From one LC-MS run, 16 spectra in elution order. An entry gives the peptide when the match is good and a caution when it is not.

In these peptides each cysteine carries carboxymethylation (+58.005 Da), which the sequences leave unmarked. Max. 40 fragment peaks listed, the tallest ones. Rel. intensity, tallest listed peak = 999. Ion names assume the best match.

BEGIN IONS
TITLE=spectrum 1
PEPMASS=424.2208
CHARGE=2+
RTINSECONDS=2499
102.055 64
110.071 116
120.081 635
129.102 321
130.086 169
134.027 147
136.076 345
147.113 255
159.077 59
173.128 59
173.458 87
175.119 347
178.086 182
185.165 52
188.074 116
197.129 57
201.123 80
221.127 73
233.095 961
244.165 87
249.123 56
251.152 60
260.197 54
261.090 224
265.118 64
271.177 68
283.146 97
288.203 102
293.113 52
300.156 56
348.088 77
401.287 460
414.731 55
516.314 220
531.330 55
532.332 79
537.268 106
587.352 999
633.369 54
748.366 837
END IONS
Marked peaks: 175.119: y1, 288.203: y2, 401.287: y3, 516.314: y4, 587.352: y5, 748.366: y6, 261.090: b2, 271.177: y2-NH3, 233.095: a2, 300.156: int(ADL), 348.088: int(CAD)
Peptide: VCADLIR
Reliability: very strong
Precursor neutral mass: 846.427 Da
Residues whose order the peaks leave open: none

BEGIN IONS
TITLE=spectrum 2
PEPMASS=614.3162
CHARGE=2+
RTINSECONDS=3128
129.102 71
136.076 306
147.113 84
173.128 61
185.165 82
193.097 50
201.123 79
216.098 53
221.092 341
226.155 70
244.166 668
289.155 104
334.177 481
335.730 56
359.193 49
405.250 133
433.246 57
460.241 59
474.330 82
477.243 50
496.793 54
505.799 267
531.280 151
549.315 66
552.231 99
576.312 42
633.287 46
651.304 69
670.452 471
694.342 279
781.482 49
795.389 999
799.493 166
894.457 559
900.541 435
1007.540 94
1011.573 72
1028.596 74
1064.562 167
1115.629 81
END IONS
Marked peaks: 147.113: y1, 244.166: y2, 359.193: y3, 460.241: y4, 531.280: y5, 694.342: y6, 795.389: y7, 894.457: y8, 1007.540: y9, 1064.562: y10, 221.092: b2, 334.177: b3, 433.246: b4, 129.102: y1-H2O, 226.155: y2-H2O, 193.097: a2, 405.250: a4, 173.128: int(VT-CO), 201.123: int(VT), 136.076: Y immonium
Peptide: YGLVTYATDPK
Reliability: very strong
Precursor neutral mass: 1226.618 Da
Residues whose order the peaks leave open: none

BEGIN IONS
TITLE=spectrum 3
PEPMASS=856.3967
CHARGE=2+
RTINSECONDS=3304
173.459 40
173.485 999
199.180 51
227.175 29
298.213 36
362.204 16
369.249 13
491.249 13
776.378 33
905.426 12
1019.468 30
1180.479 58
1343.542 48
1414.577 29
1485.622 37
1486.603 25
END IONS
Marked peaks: 362.204: y4, 491.249: y5, 776.378: y8, 905.426: y9, 1019.468: y10, 1180.479: y11, 1343.542: y12, 1414.577: y13, 1485.622: y14, 227.175: b2, 298.213: b3, 369.249: b4, 199.180: a2
Peptide: LIAAYCNEGDIEGASK
Reliability: very strong
Precursor neutral mass: 1710.779 Da
Residues whose order the peaks leave open: G9-I11, G13-K16

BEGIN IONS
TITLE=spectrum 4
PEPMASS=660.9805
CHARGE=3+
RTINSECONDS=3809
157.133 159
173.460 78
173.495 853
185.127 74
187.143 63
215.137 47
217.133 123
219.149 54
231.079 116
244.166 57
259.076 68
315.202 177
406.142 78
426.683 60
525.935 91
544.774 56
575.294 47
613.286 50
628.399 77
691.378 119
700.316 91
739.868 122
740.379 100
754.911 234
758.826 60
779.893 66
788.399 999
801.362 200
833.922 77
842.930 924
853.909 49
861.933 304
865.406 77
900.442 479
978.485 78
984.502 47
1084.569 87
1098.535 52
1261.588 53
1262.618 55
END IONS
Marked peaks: 315.202: y3, 691.378: y6, 739.868: y13²⁺, 788.399: y14²⁺, 525.935: y14³⁺, 861.933: y15²⁺, 259.076: b2, 406.142: b3, 779.893: y14-NH3²⁺, 231.079: a2
Peptide: CPFPSRPENGFVNYPAK
Reliability: strong
Precursor neutral mass: 1979.920 Da
Residues whose order the peaks leave open: C1-P2, S5-F11, V12-Y14, P15-K17

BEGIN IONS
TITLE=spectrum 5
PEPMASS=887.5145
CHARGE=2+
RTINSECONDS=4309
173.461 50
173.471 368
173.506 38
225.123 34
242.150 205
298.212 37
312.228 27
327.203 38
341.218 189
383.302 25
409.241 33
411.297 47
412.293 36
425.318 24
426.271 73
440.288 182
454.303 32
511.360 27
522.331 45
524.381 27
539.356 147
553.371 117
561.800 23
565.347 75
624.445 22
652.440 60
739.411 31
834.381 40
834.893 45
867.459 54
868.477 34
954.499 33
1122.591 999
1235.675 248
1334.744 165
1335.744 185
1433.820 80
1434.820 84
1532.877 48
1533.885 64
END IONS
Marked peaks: 565.347: y5, 739.411: y7, 954.499: y10, 1122.591: y12, 561.800: y12²⁺, 1235.675: y13, 1334.744: y14, 1433.820: y15, 1532.877: y16, 242.150: b2, 341.218: b3, 440.288: b4, 539.356: b5, 652.440: b6, 225.123: b2-NH3, 522.331: b5-NH3, 412.293: a4, 511.360: a5, 624.445: a6, 298.212: int(VVV), 312.228: int(VVL), 327.203: int(QVV), 411.297: int(VVVL), 426.271: int(QVVV), 1335.744: y14+i, 1434.820: y15+i, 1533.885: y16+i
Peptide: IQVVVLPASGASSPPPVR
Reliability: very strong
Precursor neutral mass: 1773.014 Da
Residues whose order the peaks leave open: I1-Q2, P7-A8, S9-A11, P14-R18

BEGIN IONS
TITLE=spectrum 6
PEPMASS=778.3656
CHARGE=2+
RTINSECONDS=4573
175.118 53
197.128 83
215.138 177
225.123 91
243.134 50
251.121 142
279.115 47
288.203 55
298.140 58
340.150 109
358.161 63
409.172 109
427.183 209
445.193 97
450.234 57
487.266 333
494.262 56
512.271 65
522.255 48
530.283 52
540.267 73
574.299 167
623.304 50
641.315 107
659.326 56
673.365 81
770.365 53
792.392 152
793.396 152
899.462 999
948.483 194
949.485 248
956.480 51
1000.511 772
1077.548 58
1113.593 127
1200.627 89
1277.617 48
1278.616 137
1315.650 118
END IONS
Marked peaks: 175.118: y1, 288.203: y2, 792.392: y6, 948.483: y8, 1277.617: y11, 279.115: b2, 251.121: a2, 793.396: y6+i
Peptide: MFSNQGVCTLEIR
Reliability: strong
Precursor neutral mass: 1554.717 Da
Residues whose order the peaks leave open: M1-F2, S3-Q5, G6-V7, C8-E11

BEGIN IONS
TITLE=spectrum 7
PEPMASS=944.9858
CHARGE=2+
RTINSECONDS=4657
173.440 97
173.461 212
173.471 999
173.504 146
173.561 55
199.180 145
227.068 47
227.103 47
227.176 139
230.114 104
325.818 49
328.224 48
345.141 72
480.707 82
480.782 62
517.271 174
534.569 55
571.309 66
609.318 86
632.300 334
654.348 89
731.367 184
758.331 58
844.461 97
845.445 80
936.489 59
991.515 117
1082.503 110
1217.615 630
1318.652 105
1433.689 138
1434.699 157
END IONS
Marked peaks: 517.271: y5, 632.300: y6, 731.367: y7, 844.461: y8, 991.515: y9, 1217.615: y11, 609.318: y11²⁺, 1318.652: y12, 1433.689: y13, 227.176: b2, 328.224: b3, 571.309: b5, 654.348: b6-H2O, 199.180: a2, 227.103: int(PE), 230.114: int(TQ), 345.141: int(TQD), 1434.699: y13+i
Peptide: ILTQDTPEFLVDQGNAK
Reliability: very strong
Precursor neutral mass: 1887.957 Da
Residues whose order the peaks leave open: P7-E8, Q13-K17

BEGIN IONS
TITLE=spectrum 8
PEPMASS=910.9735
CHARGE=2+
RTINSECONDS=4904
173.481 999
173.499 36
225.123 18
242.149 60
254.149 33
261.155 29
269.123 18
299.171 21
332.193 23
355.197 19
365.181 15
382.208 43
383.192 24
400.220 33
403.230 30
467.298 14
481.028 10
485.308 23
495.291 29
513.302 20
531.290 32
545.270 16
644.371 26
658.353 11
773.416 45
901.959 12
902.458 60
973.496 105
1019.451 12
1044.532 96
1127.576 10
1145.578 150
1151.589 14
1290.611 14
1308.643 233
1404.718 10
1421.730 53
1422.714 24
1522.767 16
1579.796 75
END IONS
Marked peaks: 261.155: y3, 332.193: y4, 403.230: y5, 531.290: y6, 644.371: y7, 773.416: y8, 902.458: y9, 973.496: y10, 1044.532: y11, 1145.578: y12, 1308.643: y13, 1421.730: y14, 1522.767: y15, 1579.796: y16, 242.149: b2, 299.171: b3, 400.220: b4, 513.302: b5, 1127.576: y12-H2O, 225.123: b2-NH3, 382.208: b4-H2O, 383.192: b4-NH3, 495.291: b5-H2O, 658.353: b6-H2O, 485.308: a5
Peptide: LQGTIYTAAEEIQAAGGK
Reliability: very strong
Precursor neutral mass: 1819.932 Da
Residues whose order the peaks leave open: L1-Q2, G16-K18

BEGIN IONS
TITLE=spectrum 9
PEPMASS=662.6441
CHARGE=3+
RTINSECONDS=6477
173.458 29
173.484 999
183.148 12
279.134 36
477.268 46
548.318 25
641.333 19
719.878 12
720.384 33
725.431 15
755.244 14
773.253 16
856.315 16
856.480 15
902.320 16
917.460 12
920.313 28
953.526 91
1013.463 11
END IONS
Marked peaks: 725.431: y6, 856.480: y7, 953.526: y8, 477.268: y8²⁺, 773.253: b6, 920.313: b7, 755.244: b6-H2O, 856.315: b7-CH4SO, 902.320: b7-H2O
Peptide: M(ox)M(ox)DFDTFLPMLQHISK
Reliability: strong
Precursor neutral mass: 1984.910 Da
Residues whose order the peaks leave open: M1-T6, L11-K16

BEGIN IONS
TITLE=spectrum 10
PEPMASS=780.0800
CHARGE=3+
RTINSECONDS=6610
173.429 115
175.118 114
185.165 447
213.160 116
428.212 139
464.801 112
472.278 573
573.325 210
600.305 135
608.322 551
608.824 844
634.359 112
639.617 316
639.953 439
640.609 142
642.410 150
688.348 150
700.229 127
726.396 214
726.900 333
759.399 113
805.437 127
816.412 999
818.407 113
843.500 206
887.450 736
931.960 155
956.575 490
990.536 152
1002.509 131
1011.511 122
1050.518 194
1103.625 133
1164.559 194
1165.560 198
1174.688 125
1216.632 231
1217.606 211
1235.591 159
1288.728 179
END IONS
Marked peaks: 472.278: y4, 573.325: y5, 688.348: y6, 759.399: y7, 816.412: y8, 887.450: y9, 1050.518: y10, 1164.559: y11, 1235.591: y12, 642.410: b6, 843.500: b8, 956.575: b9, 1103.625: b10, 1174.688: b11, 1288.728: b12, 726.396: b13²⁺, 726.900: b13²⁺+i, 1165.560: y11+i
Peptide: SSLKLLSNLFANYAGADTPVEK
Reliability: very strong
Precursor neutral mass: 2337.218 Da
Residues whose order the peaks leave open: S1-L6, S7-N8, P19-K22

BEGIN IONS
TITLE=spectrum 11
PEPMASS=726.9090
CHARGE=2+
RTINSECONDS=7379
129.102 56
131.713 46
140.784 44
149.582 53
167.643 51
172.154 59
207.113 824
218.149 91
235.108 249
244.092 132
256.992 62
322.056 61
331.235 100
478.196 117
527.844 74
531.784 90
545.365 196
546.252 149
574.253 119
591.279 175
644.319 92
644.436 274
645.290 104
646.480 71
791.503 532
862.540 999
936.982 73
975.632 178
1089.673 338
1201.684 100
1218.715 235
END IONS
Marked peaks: 218.149: y2, 331.235: y3, 545.365: y5, 644.436: y6, 791.503: y7, 862.540: y8, 975.632: y9, 1089.673: y10, 1218.715: y11, 235.108: b2, 478.196: b4, 591.279: b5, 129.102: y1-H2O, 1201.684: y11-NH3, 574.253: b5-NH3, 645.290: b6-NH3, 207.113: a2, 244.092: int(EN)
Peptide: SFENLAFVTLLAK
Reliability: very strong
Precursor neutral mass: 1451.803 Da
Residues whose order the peaks leave open: S1-F2, T9-L10, A12-K13

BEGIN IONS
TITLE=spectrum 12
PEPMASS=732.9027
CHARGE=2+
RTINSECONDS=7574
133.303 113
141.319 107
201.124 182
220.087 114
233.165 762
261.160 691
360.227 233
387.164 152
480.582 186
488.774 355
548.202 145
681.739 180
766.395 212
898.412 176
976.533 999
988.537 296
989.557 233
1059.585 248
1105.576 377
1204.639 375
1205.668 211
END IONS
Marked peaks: 766.395: y6, 976.533: y8, 488.774: y8²⁺, 1105.576: y9, 1204.639: y10, 261.160: b2, 360.227: b3, 233.165: a2
Peptide: LFVEPLEEFLTK
Reliability: strong
Precursor neutral mass: 1463.791 Da
Residues whose order the peaks leave open: L1-F2, P5-L6, E7-K12

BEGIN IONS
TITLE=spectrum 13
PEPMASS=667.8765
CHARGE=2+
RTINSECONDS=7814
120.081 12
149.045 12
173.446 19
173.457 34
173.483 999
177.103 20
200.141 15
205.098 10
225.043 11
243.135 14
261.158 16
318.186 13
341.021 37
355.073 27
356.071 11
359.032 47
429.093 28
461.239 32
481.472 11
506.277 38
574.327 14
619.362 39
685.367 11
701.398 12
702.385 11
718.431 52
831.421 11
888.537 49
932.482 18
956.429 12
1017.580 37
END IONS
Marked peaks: 506.277: y4, 619.362: y5, 718.431: y6, 888.537: y8, 1017.580: y9, 205.098: b2, 318.186: b3, 701.398: y6-NH3, 177.103: a2, 120.081: F immonium
Peptide: GFLEGLVLPFSR
Reliability: very strong
Precursor neutral mass: 1333.738 Da
Residues whose order the peaks leave open: G1-F2, G5-L6, P9-R12

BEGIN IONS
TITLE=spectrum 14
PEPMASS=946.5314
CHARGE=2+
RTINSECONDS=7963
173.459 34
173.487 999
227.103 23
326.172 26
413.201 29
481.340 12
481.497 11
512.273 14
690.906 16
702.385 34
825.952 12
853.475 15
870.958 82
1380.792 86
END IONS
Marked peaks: 702.385: y6, 1380.792: y12, 690.906: y12²⁺, 853.475: y15²⁺, 413.201: b4, 512.273: b5
Peptide: VSPEVPLQNLLPLICAK
Reliability: strong
Precursor neutral mass: 1891.048 Da
Residues whose order the peaks leave open: V1-S2, P3-E4, P6-L11, P12-K17

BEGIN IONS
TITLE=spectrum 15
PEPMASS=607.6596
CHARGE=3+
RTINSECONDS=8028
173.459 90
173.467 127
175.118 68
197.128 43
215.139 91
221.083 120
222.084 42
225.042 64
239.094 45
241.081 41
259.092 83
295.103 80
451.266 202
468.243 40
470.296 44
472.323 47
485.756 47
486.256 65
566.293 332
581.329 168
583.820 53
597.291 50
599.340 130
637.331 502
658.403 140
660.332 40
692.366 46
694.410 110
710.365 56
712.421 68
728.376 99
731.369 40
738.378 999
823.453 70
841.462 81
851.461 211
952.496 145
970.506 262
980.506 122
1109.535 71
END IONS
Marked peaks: 175.118: y1, 451.266: y3, 566.293: y4, 637.331: y5, 738.378: y6, 851.461: y7, 980.506: y8, 1109.535: y9, 486.256: b4, 599.340: b5, 712.421: b6, 841.462: b7, 970.506: b8, 485.756: b8²⁺, 468.243: b4-H2O, 581.329: b5-H2O, 694.410: b6-H2O, 823.453: b7-H2O, 952.496: b8-H2O, 583.820: b10-H2O²⁺, 215.139: a2, 241.081: int(EE-H2O), 259.092: int(EE), 470.296: int(IKDI)
Peptide: EIKDIIEEITADYIR
Reliability: very strong
Precursor neutral mass: 1819.957 Da
Residues whose order the peaks leave open: E1-D4, Y13-I14

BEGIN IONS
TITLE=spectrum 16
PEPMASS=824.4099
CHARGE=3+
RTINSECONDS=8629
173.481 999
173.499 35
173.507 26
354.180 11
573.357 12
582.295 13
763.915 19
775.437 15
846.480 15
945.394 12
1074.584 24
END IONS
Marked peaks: 573.357: y5, 775.437: y7, 846.480: y8, 1074.584: y10, 763.915: y16²⁺, 945.394: b9
Peptide: NAIDDGCVVPGAGAVEVAMAEALIK
Reliability: weak
Precursor neutral mass: 2470.208 Da

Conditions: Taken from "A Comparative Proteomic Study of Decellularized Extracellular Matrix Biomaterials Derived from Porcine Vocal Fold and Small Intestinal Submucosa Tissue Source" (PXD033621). organism=Sus scrofa. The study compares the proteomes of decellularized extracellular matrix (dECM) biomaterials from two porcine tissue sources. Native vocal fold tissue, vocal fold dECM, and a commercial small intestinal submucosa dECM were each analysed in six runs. Conditions of this sample: material: vocal fold; treatment: native (not decellularized). Proteolysis: trypsin. Spectra from Orbitrap Fusion.